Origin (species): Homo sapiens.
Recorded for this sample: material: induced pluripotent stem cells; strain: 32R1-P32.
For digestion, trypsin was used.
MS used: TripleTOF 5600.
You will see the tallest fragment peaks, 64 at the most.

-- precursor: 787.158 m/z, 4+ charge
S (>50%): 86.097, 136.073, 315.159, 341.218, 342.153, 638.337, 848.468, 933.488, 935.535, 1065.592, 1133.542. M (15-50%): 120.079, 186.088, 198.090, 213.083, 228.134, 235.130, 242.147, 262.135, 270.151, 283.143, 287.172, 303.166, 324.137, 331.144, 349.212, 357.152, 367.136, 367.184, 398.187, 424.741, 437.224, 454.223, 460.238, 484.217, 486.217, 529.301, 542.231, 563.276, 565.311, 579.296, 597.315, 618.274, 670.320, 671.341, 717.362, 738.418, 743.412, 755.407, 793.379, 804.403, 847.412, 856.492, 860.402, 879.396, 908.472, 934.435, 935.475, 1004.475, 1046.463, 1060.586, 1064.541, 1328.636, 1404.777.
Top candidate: GSAVYAIFLHWPENGVLNLESPITTSTTK
Conf.: tentative
Marked peaks:
  86.10 imm. L/I
  120.08 imm. F
  136.07 imm. Y
  198.09 b3-H2O
  341.22 internal LNL
  349.21 y3
  424.74 y8++
  638.34 y6
  743.41 y14-H2O++
  793.38 b14++
  848.47 y8
  1064.54 y10
  1404.78 y13